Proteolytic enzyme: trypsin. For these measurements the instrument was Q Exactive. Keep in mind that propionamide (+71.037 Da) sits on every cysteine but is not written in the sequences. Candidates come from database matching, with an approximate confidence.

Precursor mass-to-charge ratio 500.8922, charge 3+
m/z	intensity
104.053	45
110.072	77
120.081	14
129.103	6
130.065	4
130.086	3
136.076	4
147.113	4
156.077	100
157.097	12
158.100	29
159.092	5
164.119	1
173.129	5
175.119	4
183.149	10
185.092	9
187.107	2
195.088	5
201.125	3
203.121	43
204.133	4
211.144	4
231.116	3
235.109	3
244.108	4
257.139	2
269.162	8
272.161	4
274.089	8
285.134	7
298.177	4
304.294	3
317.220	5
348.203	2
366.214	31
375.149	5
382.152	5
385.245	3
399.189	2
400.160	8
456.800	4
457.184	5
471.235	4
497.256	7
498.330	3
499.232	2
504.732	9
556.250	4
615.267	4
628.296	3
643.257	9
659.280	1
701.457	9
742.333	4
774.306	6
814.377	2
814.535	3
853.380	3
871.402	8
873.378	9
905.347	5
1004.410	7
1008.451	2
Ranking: {"MVDFHGWMMPLH": 0.99}
Mods: none; Calculated monoisotopic mass: 1499.6512 Da; Mass error: +2.4 ppm; Cleavages seen: 9 of 11; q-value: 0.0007; Observed mass: 1499.655 Da
Fragment annotation:
* 104.05 = imm(M)
* 110.07 = imm(H)
* 120.08 = imm(F)
* 156.08 = y1
* 159.09 = imm(W)
* 183.15 = internal PL-CO
* 195.09 = internal HG
* 203.12 = a2
* 211.14 = internal PL
* 231.12 = b2
* 244.11 = internal GW
* 257.14 = internal FH-CO
* 269.16 = y2
* 285.13 = internal FH
* 348.20 = y3-H2O
* 366.21 = y3
* 375.15 = internal GWM
* 400.16 = internal DFH
* 457.18 = internal DFHG
* 497.26 = y4
* 499.23 = internal VDFH
* 504.73 = y8++
* 628.30 = y5
* 814.38 = y6
* 871.40 = y7
* 873.38 = b7
* 1004.41 = b8
* 1008.45 = y8